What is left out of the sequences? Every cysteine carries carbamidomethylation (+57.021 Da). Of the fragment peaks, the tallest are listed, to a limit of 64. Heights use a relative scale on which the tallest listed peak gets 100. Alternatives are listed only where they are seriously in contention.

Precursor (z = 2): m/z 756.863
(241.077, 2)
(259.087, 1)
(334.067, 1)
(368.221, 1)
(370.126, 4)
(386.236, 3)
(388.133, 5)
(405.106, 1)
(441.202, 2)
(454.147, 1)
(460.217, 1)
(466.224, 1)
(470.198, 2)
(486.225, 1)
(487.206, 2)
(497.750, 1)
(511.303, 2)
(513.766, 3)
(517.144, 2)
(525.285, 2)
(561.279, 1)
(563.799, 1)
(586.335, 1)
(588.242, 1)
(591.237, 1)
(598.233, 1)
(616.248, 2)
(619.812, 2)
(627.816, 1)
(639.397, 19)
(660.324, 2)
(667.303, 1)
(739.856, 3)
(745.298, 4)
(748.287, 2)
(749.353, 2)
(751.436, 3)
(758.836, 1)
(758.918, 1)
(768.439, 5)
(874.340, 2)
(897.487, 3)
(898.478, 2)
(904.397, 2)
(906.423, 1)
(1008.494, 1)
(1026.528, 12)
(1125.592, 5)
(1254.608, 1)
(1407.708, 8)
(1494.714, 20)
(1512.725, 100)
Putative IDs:
* EEEVEEEPRPAAK 99%
Mods: none; Chemical formula: C63H101N17O26; Bonds covered: 7 of 12; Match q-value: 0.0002; Protein: Band 4.1-like protein 2 (EPB41L2, O43491); Residues: 774-786; Taxon: Homo sapiens; Order not shown by the fragments: P8-R9, P10-K13
Labelled peaks: {"parent": 1512.73, "y6": 639.40, "y9": 1026.53, "b3": 388.13, "y7": 768.44, "y10": 1125.59, "b3-18": 370.13, "b6": 745.30, "y4": 386.24, "y8": 897.49, "y9^2+": 513.77, "b4": 487.21, "b7": 874.34, "b2-18": 241.08, "b5": 616.25, "y11": 1254.61, "y11^2+": 627.82, "b5-18": 598.23, "y9-18": 1008.49}

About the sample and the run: Species of origin: Homo sapiens. Proteolysis was carried out with trypsin. MS used: timsTOF Pro. Processing: isotope clusters collapsed and converted to charge 1; other peaks left as measured.